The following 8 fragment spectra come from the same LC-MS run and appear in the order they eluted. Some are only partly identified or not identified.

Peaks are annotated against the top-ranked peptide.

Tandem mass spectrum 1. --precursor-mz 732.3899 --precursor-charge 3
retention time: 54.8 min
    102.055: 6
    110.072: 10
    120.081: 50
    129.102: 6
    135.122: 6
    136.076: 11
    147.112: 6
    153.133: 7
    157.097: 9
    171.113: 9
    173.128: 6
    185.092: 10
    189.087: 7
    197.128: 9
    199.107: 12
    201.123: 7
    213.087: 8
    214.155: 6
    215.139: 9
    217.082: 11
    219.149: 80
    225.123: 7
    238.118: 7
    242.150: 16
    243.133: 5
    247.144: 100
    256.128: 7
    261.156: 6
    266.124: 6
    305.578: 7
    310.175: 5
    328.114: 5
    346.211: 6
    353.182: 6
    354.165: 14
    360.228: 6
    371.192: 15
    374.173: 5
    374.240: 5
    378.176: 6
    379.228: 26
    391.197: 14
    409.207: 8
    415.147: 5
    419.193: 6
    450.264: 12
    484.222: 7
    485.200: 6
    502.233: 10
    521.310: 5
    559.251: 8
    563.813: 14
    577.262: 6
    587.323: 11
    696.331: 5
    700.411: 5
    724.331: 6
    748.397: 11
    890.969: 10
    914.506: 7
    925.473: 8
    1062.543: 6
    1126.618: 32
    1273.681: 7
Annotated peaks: 153.133 (y1 +K[Label:13C(6)]); 379.228 (y3 +PE); 450.264 (y4 +A); 587.323 (y5 +H); 700.411 (y6 +L); 1126.618 (y10); 563.813 (y10++); 1273.681 (y11 +F); 925.473 (y17++); 247.144 (b2 +VF); 346.211 (b3 +V); 135.122 (y1-H2O); 219.149 (a2); 157.097 (PS-CO internal); 171.113 (PT-CO internal); 185.092 (PS internal); 189.087 (SE-CO internal); 197.128 (VP internal); 199.107 (PT internal); 215.139 (EI-CO internal); 217.082 (SE internal); 225.123 (EI-H2O internal); 238.118 (PTG-H2O internal); 243.133 (EI internal); 256.128 (PTG internal); 419.193 (PTGY internal); 577.262 (PTGYSA internal); 102.055 (immonium E); 110.072 (immonium H); 120.081 (immonium F); 136.076 (immonium Y)
Peptide: VFVPTGYSAFPSEILHAPEK[Label:13C(6)]
Certainty: 90%
Calculated monoisotopic mass: 2194.1406 Da; Precursor error: +3.3 ppm; Share of listed intensity explained: 67%

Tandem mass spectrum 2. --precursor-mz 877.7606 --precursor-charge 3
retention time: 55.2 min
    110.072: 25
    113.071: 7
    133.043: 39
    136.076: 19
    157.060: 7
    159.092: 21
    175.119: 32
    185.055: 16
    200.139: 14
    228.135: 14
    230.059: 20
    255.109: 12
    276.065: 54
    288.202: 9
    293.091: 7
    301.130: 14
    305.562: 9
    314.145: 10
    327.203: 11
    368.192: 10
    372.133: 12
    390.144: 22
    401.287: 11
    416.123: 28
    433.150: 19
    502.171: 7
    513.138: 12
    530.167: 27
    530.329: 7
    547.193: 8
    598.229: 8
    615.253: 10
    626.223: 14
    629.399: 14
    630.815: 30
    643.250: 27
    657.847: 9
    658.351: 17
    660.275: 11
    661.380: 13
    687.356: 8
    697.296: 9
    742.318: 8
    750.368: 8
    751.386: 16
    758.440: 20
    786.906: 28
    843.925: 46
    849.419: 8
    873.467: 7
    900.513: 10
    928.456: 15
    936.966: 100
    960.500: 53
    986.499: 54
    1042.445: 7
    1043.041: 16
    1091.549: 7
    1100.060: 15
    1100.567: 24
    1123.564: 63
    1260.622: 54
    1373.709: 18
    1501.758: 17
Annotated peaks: 175.119 (y1 +R); 288.202 (y2 +I); 401.287 (y3 +I); 530.329 (y4 +E); 629.399 (y5 +V); 758.440 (y6 +E); 873.467 (y7 +D); 960.500 (y8 +S); 1123.564 (y9 +Y); 1260.622 (y10 +H); 630.815 (y10++); 1373.709 (y11 +L); 687.356 (y11++); 1501.758 (y13 +GA); 751.386 (y13++); 786.906 (y14++ +A); 843.925 (y15++ +N); 936.966 (y16++ +W); 986.499 (y17++ +V); 1043.041 (y18++ +L); 1100.060 (y19++ +N); 276.065 (b2 +C[Carbamidomethyl]D); 433.150 (b3 +R[Deamidated]); 547.193 (b4 +N); 660.275 (b5 +L); 928.456 (y16-NH3++); 1091.549 (y19-NH3++); 416.123 (b3-NH3); 530.167 (b4-NH3); 643.250 (b5-NH3); 742.318 (b6-NH3); 1042.445 (b8-NH3); 133.043 (a1); 200.139 (NL-CO internal); 228.135 (NL internal); 301.130 (WN internal); 314.145 (NAGA internal); 327.203 (NLV internal); 110.072 (immonium H); 136.076 (immonium Y); 159.092 (immonium W); 1100.567 (y19++ isotope)
Peptide: C[Carbamidomethyl]DR[Deamidated]NLVWNAGALHYSDEVEIIR
Certainty: 99%
Calculated monoisotopic mass: 2630.2547 Da; Precursor error: +2.0 ppm; Share of listed intensity explained: 81%

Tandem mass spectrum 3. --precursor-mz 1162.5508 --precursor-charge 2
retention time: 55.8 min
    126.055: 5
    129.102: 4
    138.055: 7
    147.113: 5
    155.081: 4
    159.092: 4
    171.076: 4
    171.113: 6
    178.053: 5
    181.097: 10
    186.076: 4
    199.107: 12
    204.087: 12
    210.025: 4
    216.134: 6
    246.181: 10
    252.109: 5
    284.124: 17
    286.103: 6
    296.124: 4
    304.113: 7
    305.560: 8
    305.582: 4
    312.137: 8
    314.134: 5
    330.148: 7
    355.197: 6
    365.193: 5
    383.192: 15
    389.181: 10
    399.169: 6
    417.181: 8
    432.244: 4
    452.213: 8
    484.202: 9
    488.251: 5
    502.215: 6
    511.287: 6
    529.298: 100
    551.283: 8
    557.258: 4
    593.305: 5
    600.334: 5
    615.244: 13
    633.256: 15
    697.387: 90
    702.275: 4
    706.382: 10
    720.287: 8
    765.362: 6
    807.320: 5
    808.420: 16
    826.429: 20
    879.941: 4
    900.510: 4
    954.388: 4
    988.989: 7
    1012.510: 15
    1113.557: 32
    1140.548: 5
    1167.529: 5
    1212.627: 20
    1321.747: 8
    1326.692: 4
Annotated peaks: 147.113 (y1 +K); 246.181 (y2 +V); 432.244 (y4 +GE); 529.298 (y5 +P); 600.334 (y6 +A); 697.387 (y7 +P); 826.429 (y8 +E); 1012.510 (y9 +W); 1113.557 (y10 +T); 1212.627 (y11 +V); 304.113 (b3 +TSD); 502.215 (b5 +PT); 633.256 (b6 +M); 720.287 (b7 +S); 807.320 (b8 +S); 954.388 (b9 +F); 129.102 (y1-H2O); 511.287 (y5-H2O); 808.420 (y8-H2O); 171.076 (b2-H2O); 286.103 (b3-H2O); 484.202 (b5-H2O); 615.244 (b6-H2O); 702.275 (b7-H2O); 155.081 (PG internal); 171.113 (PT-CO internal); 181.097 (PT-H2O internal); 199.107 (PT internal); 284.124 (PGE internal); 296.124 (DPT-H2O internal); 312.137 (PTM-H2O internal); 314.134 (DPT internal); 330.148 (PTM internal); 383.192 (PGEV internal); 399.169 (TWE-H2O internal); 417.181 (TWE internal); 452.213 (PAPGE internal); 551.283 (PAPGEV internal); 159.092 (immonium W)
Peptide: TSDPTMSSFRVTWEPAPGEVK at M+2
Certainty: 90%
Calculated monoisotopic mass: 2321.0998 Da; Share of listed intensity explained: 78%

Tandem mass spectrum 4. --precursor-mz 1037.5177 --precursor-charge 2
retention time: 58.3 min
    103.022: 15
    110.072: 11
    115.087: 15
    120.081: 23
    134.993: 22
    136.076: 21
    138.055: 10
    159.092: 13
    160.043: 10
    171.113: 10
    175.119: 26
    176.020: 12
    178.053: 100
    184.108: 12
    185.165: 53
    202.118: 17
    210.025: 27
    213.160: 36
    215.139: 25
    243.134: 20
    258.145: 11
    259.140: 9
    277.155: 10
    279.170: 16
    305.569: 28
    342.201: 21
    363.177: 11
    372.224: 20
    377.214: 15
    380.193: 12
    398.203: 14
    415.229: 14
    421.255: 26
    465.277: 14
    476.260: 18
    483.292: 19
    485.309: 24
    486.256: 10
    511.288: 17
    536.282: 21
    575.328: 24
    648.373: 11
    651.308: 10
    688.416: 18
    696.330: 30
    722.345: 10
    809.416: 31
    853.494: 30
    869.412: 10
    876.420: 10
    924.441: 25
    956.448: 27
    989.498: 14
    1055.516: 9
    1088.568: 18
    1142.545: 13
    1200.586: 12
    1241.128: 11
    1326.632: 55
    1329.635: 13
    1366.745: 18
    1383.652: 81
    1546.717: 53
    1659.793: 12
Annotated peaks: 175.119 (y1 +R); 421.255 (y3 +FV); 536.282 (y4 +D); 651.308 (y5 +D); 722.345 (y6 +A); 869.412 (y7 +F); 956.448 (y8 +S); 1055.516 (y9 +V); 1142.545 (y10 +S); 1326.632 (y12 +PS); 1383.652 (y13 +G); 1546.717 (y14 +Y); 1659.793 (y15 +L); 171.113 (b2 +LG); 258.145 (b3 +S); 120.081 (immonium F); 136.076 (immonium Y)
Peptide: LGSRLYGPSSVSFADDFVR at M+1
Certainty: 90%
Calculated monoisotopic mass: 2072.0327 Da; Share of listed intensity explained: 31%

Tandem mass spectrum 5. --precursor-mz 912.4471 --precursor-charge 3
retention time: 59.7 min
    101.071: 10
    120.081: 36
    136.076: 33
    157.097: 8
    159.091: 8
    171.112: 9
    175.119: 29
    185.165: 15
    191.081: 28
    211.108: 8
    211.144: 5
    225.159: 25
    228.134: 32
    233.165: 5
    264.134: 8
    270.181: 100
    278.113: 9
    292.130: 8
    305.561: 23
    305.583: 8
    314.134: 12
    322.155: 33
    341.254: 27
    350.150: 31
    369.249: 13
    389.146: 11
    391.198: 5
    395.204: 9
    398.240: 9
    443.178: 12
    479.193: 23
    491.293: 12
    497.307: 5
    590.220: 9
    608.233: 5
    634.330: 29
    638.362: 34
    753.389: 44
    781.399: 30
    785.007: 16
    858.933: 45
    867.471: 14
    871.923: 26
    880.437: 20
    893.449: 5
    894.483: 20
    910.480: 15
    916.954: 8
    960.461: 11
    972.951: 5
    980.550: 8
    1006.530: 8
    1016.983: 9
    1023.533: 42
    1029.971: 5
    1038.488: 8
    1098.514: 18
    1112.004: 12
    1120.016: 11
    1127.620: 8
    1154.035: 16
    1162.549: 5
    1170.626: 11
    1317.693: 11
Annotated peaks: 175.119 (y1 +R); 491.293 (y4 +STK); 638.362 (y5 +F); 753.389 (y6 +D); 910.480 (y7 +R[Deamidated]); 1170.626 (y9 +FL); 1317.693 (y10 +F); 880.437 (y14++); 1038.488 (y17++ +NSD); 1120.016 (y18++ +Y); 157.097 (b2 +VG); 270.181 (b3 +L); 369.249 (b4 +V); 497.307 (b5 +Q); 893.449 (y7-NH3); 1006.530 (y8-NH3); 871.923 (y14-NH3++); 972.951 (y16-NH3++); 1029.971 (y17-NH3++); 341.254 (a4); 171.112 (GL internal); 228.134 (VQ internal); 264.134 (QY-CO internal); 278.113 (YN internal); 292.130 (QY internal); 314.134 (DPT internal); 391.198 (VQY internal); 398.240 (GLVQ internal); 443.178 (PTDE internal); 101.071 (immonium Q); 120.081 (immonium F); 136.076 (immonium Y)
Peptide: VGLVQYNSDPTDEFFLR[Deamidated]DFSTKR
Certainty: 90%
Calculated monoisotopic mass: 2734.3239 Da; Precursor error: -1.6 ppm; Share of listed intensity explained: 52%

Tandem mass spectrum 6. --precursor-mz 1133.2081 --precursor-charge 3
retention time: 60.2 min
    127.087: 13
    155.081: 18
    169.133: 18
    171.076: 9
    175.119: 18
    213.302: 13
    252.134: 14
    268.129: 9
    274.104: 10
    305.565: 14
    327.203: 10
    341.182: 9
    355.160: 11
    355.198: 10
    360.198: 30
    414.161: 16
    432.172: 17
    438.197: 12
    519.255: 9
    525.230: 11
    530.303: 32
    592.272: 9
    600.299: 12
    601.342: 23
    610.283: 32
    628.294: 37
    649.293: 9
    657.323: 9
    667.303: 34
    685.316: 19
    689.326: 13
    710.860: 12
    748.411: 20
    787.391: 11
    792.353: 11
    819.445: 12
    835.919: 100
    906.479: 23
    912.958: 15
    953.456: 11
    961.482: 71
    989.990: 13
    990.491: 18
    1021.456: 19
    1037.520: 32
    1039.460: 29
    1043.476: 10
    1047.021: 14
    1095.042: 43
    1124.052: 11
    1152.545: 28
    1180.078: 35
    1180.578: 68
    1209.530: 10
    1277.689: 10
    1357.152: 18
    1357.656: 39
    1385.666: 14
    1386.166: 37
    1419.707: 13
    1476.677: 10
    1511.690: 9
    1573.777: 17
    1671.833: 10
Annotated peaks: 175.119 (y1 +R); 360.198 (y3 +GQ); 530.303 (y5 +GL); 601.342 (y6 +A); 748.411 (y7 +F); 819.445 (y8 +A); 906.479 (y9 +S); 1037.520 (y10 +M); 1419.707 (y14); 1573.777 (y16 +PG); 787.391 (y16++); 835.919 (y17++ +P); 912.958 (y19++ +PG); 961.482 (y20++ +P); 989.990 (y21++ +G); 1095.042 (y23++ +PP[Oxidation]); 1180.078 (y25++ +P[Oxidation]G); 1357.152 (y29++); 1385.666 (y30++ +G); 274.104 (b3 +SGE); 432.172 (b5 +TG); 628.294 (b7 +PV); 685.316 (b8 +G); 1039.460 (b12); 1209.530 (b14 +P[Oxidation]G); 414.161 (b5-H2O); 610.283 (b7-H2O); 667.303 (b8-H2O); 1021.456 (b12-H2O); 600.299 (a7); 657.323 (a8); 127.087 (GP-CO internal); 155.081 (GP internal); 171.076 (P[Oxidation]G internal); 252.134 (GPP internal); 268.129 (GPP[Oxidation] internal); 355.160 (PP[Oxidation]GS internal); 355.198 (TGPV internal); 438.197 (P[Oxidation]GPP[Oxidation]G internal); 519.255 (PP[Oxidation]GPPG internal); 525.230 (PP[Oxidation]GSP[Oxidation]G internal); 990.491 (y21++ isotope); 1180.578 (y25++ isotope); 1357.656 (y29++ isotope); 1386.166 (y30++ isotope)
Peptide: SGETGPVGPP[Oxidation]GSP[Oxidation]GPP[Oxidation]GPPGPPGPGIDMSAFAGLGQR
Certainty: 70%

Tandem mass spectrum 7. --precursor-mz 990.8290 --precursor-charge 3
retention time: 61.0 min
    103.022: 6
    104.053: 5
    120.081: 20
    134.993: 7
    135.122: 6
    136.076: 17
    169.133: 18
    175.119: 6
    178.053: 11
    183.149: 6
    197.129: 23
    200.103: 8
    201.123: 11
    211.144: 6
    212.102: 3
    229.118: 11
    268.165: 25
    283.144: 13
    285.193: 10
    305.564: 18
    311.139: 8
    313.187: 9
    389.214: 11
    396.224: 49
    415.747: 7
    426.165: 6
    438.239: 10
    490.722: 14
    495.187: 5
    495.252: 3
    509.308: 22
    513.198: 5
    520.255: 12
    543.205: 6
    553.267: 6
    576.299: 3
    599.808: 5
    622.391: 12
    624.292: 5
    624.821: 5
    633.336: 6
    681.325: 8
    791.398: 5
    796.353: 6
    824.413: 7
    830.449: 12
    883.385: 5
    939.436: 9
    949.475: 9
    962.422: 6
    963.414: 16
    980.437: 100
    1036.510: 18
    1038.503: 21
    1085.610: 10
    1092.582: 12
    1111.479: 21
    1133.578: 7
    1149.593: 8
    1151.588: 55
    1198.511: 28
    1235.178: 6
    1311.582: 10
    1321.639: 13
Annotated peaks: 438.239 (y4); 553.267 (y5 +D); 681.325 (y6 +Q); 796.353 (y7 +D); 883.385 (y8 +S); 980.437 (y9 +P); 490.722 (y9++); 1111.479 (y10 +M); 1198.511 (y11 +S); 1311.582 (y12 +L); 495.252 (b5); 624.292 (b6 +E); 824.413 (b8 +SL); 939.436 (b9 +D); 1038.503 (b10 +V); 1151.588 (b11 +I); 576.299 (b11++); 624.821 (b12++ +P); 830.449 (b16++); 135.122 (y1-H2O); 962.422 (y9-H2O); 963.414 (y9-NH3); 1133.578 (b11-H2O); 169.133 (PV-CO internal); 183.149 (IP-CO internal); 197.129 (PV internal); 200.103 (AQ internal); 201.123 (SL internal); 211.144 (IP internal); 229.118 (LD internal); 268.165 (PVA internal); 313.187 (AQL internal); 396.224 (PVAQ internal); 509.308 (PVAQL internal); 543.205 (PSDQD internal); 622.391 (PVAQLL internal); 104.053 (immonium M)
Peptide: SGESK[Label:13C(6)]ESLDVIPVAQLLSMPSDQDNNGK[Label:13C(6)]
Certainty: 99%
Calculated monoisotopic mass: 2969.4691 Da; Precursor error: -1.3 ppm; Share of listed intensity explained: 69%

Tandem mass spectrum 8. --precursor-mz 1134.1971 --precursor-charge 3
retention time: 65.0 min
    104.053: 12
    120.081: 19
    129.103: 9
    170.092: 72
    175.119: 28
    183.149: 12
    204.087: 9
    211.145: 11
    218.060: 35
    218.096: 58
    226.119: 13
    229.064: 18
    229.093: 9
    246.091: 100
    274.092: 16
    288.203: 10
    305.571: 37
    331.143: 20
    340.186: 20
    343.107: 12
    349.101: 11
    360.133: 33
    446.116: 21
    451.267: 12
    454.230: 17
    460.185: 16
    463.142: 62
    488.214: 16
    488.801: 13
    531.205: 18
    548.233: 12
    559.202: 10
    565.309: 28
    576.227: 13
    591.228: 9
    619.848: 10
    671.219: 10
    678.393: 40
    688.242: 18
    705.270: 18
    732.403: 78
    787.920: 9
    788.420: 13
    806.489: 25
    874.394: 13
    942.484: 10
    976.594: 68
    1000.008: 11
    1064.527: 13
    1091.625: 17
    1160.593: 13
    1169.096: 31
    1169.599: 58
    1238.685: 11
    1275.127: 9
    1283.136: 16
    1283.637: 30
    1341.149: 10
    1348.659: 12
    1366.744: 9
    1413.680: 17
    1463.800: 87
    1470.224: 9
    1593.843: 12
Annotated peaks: 175.119 (y1 +R); 288.203 (y2 +L); 451.267 (y3 +Y); 565.309 (y4 +N); 678.393 (y5 +L); 806.489 (y6 +K); 976.594 (y8 +GL); 488.801 (y8++); 1091.625 (y9 +D); 1238.685 (y10 +F); 619.848 (y10++); 1366.744 (y12 +GA); 1463.800 (y13 +P); 732.403 (y13++); 942.484 (y17++); 1169.096 (y21++); 1283.136 (y24++ +GGN); 1348.659 (y25++ +M); 246.091 (b2 +NM); 360.133 (b3 +N); 463.142 (b4 +C); 576.227 (b5 +I); 705.270 (b6 +E); 787.920 (y14-H2O++); 1160.593 (y21-NH3++); 229.064 (b2-NH3); 343.107 (b3-NH3); 446.116 (b4-NH3); 559.202 (b5-NH3); 688.242 (b6-NH3); 218.096 (a2); 548.233 (a5); 183.149 (PL-CO internal); 211.145 (PL internal); 218.060 (NC internal); 226.119 (PGA internal); 229.093 (GGN internal); 331.143 (NCI internal); 340.186 (PLE internal); 349.101 (MNC internal); 454.230 (NPLE internal); 460.185 (NCIE internal); 488.214 (PGAFD internal); 104.053 (immonium M); 120.081 (immonium F); 788.420 (y14-H2O++ isotope); 1169.599 (y21++ isotope); 1283.637 (y24++ isotope)
Peptide: NMNCIEMGGNPLENSGFEPGAFDGLKLNYLR
Certainty: 99%
Calculated monoisotopic mass: 3399.5686 Da; Precursor error: +0.3 ppm; Share of listed intensity explained: 82%

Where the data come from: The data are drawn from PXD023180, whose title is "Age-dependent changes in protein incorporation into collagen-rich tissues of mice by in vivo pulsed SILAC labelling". The sample comes from Mus musculus. Protease used: trypsin. Fragmentation used: HCD.